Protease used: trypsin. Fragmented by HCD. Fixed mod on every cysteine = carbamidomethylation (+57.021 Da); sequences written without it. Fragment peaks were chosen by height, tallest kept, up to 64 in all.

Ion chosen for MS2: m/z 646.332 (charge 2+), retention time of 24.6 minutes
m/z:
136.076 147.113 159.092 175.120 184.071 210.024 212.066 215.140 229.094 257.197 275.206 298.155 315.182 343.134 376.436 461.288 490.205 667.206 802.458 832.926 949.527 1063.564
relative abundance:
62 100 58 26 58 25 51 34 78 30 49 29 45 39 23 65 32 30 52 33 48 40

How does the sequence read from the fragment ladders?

For precursor m/z 646.332 and charge 2+: neutral mass 1290.649 Da.

The y series is read from the C-terminus and starts from water plus a proton (19.018):
y1 147.113: +128.095 = K
y2 275.206: +128.093 = K
y3 461.288: +186.082 = W
y 802.458: +341.170 = an unassigned stretch
y 949.527: +147.069 = F
y 1063.564: +114.037 = N
From the last y ion to the intact peptide (MH+): 228.09 = a gap that could be D + L/I, or E + V, or M + P, or N + N

b ions: N-terminus first, starting mass one proton (1.007):
b2 229.094: +228.087 = a gap that could be M + P, or N + N
b3 343.134: +114.040 = N
b4 490.205: +147.071 = F

These singly charged ions give only part of the sequence: (228.087 Da)NF(341.170 Da)WKK.

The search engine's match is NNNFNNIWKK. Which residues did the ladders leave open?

The gap of 228.087 is NN, calculated 228.086.
The gap of 341.170 is NNI, calculated 341.170.
Its calculated mass is 1290.647 Da, and the precursor gives 1290.649.

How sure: confident
Ions assigned: 147.113 (y1); 159.092 (Imm-W); 212.066 (b2-NH3); 229.094 (b2); 257.197 (y2-H2O); 275.206 (y2); 315.182 (WK internal); 343.134 (b3); 461.288 (y3); 490.205 (b4); 802.458 (y6); 949.527 (y7); 1063.564 (y8)